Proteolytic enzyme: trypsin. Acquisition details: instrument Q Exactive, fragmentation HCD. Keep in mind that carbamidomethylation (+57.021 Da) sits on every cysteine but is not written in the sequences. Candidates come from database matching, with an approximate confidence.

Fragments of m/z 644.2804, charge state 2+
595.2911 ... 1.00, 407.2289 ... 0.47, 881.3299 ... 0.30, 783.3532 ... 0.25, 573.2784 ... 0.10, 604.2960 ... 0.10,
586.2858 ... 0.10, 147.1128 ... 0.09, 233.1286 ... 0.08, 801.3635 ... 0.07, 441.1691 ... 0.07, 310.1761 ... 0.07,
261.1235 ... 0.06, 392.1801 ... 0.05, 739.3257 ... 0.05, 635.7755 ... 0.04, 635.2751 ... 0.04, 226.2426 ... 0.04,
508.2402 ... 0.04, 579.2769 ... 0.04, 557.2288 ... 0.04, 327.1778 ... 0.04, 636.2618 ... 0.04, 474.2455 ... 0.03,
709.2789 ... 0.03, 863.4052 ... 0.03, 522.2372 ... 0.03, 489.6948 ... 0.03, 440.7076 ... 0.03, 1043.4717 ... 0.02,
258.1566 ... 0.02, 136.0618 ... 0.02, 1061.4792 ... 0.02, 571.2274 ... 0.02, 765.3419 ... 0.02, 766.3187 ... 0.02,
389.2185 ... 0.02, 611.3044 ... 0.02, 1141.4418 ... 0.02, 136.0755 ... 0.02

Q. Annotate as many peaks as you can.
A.
- 147.11: y1
- 310.18: y2
- 407.23: y3
- 579.28: y5
- 863.41: y7
- 258.16: b2
- 709.28: b5
- 881.33: b7
- 441.17: b7++
- 489.69: b8++
- 1141.44: b9
- 571.23: b9++
- 389.22: y3-H2O
- 557.23: y9-H2O++
- 327.18: b3-H3PO4
- 474.25: b4-H3PO4
- 611.30: b5-H3PO4
- 783.35: b7-H3PO4
- 392.18: b7-H3PO4++
- 440.71: b8-H3PO4++
- 1043.47: b9-H3PO4
- 522.24: b9-H3PO4++
- 595.29: precursor-H3PO4++
- 635.28: precursor-H2O++
- 233.13: internal PY-CO
- 261.12: internal PY
- 136.08: Imm-Y
- 635.78: precursor-H2O++ isotope

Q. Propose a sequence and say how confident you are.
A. RTS[Phospho]FHGDPYK
Est. probability: 0.98